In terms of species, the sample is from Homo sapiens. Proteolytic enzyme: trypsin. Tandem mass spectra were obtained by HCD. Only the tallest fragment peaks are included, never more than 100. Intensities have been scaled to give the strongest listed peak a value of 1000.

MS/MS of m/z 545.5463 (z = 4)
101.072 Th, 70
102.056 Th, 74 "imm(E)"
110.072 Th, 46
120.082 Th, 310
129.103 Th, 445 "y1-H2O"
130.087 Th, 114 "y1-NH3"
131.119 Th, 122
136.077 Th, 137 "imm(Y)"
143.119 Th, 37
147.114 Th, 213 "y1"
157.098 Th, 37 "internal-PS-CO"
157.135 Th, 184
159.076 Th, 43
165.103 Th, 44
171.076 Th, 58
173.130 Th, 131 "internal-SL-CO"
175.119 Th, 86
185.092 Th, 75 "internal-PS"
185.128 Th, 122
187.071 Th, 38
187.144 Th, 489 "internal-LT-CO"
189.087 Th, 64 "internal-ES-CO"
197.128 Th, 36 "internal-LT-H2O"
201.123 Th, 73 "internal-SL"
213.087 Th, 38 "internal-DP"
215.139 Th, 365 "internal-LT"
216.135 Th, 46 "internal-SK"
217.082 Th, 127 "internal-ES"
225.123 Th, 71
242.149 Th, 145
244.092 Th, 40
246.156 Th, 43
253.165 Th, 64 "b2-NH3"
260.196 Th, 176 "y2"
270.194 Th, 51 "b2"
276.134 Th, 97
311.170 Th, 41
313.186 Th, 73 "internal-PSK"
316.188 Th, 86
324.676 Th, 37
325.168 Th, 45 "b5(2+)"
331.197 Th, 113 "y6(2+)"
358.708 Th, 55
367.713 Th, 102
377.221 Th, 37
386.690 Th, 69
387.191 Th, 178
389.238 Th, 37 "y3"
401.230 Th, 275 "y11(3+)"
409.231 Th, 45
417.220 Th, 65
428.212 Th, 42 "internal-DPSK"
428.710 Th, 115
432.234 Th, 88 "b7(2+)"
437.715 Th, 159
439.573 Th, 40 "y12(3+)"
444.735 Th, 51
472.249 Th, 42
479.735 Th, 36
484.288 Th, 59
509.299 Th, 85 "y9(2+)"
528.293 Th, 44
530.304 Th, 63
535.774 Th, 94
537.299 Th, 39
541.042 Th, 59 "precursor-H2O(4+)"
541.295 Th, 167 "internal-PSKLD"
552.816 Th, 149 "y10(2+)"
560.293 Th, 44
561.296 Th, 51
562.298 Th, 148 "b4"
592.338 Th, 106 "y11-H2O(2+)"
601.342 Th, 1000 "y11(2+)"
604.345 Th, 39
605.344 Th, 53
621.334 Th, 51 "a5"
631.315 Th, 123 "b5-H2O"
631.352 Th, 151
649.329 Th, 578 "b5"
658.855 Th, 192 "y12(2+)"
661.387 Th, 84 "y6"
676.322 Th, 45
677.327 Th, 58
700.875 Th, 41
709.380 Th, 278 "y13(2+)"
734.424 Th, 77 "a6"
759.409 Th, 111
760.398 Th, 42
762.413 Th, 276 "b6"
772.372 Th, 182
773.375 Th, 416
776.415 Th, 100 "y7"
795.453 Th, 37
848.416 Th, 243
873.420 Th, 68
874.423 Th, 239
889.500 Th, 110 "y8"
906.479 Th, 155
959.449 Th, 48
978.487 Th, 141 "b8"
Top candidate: IRYESLTDPSKLDSGKELK
Confidence in the match: 0.99
Formula: C95H159N25O33 | Monoisotopic mass: 2178.1532 Da | Matched intensity: 59%